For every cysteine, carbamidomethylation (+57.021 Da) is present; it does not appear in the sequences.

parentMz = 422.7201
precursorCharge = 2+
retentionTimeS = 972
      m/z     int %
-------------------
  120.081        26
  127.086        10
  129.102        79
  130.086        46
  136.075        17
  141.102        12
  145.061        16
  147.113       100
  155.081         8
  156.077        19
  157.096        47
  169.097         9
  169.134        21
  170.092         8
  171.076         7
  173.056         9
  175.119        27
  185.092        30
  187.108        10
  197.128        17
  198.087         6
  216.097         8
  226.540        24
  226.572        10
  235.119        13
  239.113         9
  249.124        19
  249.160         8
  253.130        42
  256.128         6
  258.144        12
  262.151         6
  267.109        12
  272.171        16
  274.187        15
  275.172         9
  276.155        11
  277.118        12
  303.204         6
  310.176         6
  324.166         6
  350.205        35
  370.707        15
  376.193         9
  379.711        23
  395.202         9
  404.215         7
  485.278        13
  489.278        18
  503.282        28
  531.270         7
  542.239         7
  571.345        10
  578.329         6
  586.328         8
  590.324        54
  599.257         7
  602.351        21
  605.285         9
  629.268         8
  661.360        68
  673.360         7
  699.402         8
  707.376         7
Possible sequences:
- HEFGAGVK	very strong
Modifications: none
Calculated monoisotopic mass: 843.4239 Da
Explained intensity: 26%
Bonds covered: 5 of 7
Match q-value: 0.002
Organism: Fervidobacterium changbaicum
Neutral mass: 843.426 Da
Peptide ends: one end was not made by the enzyme
Order not fixed by the main ion series: F3-A5
Peak labels: 147.113 y1, 129.102 y1-H2O, 130.086 y1-NH3, 120.081 imm(F), 267.109 b2, 239.113 a2, 599.257 b6, 707.376 y7, 542.239 b5, 578.329 y6, 303.204 y3

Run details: The sample originates from Fervidobacterium changbaicum. Recorded for this sample: strain: CBS-1; genome: CP026721. Proteins were digested with trypsin. MS used: Orbitrap Exploris 480.